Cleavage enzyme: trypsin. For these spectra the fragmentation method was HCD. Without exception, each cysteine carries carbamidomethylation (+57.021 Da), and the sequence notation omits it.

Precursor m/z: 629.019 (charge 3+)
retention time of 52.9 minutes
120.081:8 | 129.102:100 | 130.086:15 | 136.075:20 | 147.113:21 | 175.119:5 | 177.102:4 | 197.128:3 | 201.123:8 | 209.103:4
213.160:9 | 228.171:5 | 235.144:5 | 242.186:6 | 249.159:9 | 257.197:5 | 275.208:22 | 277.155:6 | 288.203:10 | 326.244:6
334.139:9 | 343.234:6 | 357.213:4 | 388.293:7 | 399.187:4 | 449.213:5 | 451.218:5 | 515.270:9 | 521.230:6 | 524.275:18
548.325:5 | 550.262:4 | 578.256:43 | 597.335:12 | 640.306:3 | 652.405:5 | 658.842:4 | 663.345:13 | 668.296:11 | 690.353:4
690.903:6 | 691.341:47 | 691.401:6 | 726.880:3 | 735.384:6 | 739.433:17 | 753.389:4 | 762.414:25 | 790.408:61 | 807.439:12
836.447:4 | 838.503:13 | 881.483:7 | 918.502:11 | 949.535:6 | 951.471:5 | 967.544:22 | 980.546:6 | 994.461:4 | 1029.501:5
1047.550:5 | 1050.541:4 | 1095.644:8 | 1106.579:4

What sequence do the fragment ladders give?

A neutral mass of 1884.035 Da follows from the precursor at m/z 629.019 with charge 3+.

y series from the C-terminal end, starting value H2O + H+ (19.018):
y1 147.113: +128.095 = K
y2 275.208: +128.095 = K
y3 388.293: +113.085 = L/I
y5 652.405: +264.112 = maybe T + Y; order not shown
y6 739.433: +87.028 = S
y7 838.503: +99.070 = V
y8 967.544: +129.041 = E
y9 1095.644: +128.100 = K
Last y -> MH+ (whole peptide): 789.40 = a gap that this step does not resolve

We read the b series from the N-terminus, starting from a proton (1.007):
b 449.213: +448.206 = a gap that this step does not resolve
b 578.256: +129.043 = E
b 691.341: +113.085 = L/I
b 790.408: +99.067 = V
b 918.502: +128.094 = K
b 1047.550: +129.048 = E

From these steps alone: (448.206 Da)ELVKEVS(264.112 Da)LKK. Mass does not tell L from I, so L stands for either.

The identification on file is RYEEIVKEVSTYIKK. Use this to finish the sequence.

RYE accounts for the 448.206 gap (calc. 448.207).
TY accounts for the 264.112 gap (calc. 264.111).
Total: 1884.036 Da calculated, 1884.035 Da from the precursor.

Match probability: 0.99
Peaks accounted for:
129.102,y(1)-H2O
130.086,y(1)-NH3
136.075,imm(Y)
147.113,y(1)
213.160,IV internal
228.171,VK internal
242.186,IK internal
249.159,YI-CO internal
257.197,y(2)-H2O
275.208,y(2)
277.155,YI internal
357.213,VKE internal
388.293,y(3)
449.213,b(3)
451.218,VSTY internal
515.270,b(8)-H2O^2
524.275,b(8)^2
548.325,y(9)^2
550.262,a(4)
578.256,b(4)
652.405,y(5)
658.842,b(11)-H2O^2
663.345,a(5)
691.341,b(5)
739.433,y(6)
762.414,a(6)
790.408,b(6)
838.503,y(7)
918.502,b(7)
949.535,y(8)-H2O
967.544,y(8)
1047.550,b(8)
1095.644,y(9)